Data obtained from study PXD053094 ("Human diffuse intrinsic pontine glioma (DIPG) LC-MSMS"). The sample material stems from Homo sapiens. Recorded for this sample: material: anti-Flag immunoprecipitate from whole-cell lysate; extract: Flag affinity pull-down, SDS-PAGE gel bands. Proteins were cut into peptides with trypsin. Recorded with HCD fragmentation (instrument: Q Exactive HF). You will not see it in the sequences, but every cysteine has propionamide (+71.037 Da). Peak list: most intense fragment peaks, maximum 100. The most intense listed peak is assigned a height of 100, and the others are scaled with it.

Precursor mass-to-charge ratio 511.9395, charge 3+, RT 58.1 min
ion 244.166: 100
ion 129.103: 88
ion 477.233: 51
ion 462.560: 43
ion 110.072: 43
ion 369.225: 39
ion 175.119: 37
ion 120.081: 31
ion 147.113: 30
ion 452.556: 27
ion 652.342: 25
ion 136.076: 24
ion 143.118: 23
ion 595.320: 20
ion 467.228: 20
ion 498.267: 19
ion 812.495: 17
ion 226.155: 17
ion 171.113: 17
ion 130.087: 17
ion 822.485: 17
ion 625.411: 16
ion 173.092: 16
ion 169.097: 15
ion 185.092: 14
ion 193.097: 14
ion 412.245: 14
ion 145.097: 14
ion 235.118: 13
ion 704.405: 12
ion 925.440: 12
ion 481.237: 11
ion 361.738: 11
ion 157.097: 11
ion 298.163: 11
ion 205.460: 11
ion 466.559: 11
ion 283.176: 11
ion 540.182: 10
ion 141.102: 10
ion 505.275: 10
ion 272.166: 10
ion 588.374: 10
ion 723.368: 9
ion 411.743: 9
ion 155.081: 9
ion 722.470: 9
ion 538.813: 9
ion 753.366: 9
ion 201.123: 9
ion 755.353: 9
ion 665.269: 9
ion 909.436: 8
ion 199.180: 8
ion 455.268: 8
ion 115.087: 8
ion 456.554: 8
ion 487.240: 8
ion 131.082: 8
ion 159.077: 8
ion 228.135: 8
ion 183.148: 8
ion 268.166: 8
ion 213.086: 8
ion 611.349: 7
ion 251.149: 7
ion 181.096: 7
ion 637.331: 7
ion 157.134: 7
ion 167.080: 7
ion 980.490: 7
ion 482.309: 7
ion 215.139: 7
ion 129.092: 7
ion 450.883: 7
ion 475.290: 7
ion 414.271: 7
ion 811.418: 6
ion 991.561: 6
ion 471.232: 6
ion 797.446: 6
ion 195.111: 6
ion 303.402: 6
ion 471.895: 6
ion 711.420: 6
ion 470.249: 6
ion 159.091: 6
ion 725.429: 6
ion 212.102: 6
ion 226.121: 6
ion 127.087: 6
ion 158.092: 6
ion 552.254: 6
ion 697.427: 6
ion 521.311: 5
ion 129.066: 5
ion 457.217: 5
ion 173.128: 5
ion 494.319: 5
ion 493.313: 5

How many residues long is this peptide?
It contains 17 residues.

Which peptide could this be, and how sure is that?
{"AVGVAGVAGEAGPPPER": "99%"}

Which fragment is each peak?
{"175.119": "y1", "498.267": "y4", "595.320": "y5", "298.163": "y5^2+", "652.342": "y6", "909.436": "y9", "171.113": "b2", "228.135": "b3", "158.092": "y1-17", "481.237": "y4-17", "143.118": "a2"}

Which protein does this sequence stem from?
DENN domain-containing protein 2B (DENND2B, P78524), residues 338 to 354.

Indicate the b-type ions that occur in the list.
b2 and b3.

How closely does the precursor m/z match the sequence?
+1.3 ppm, based on a calculated m/z of 511.9388.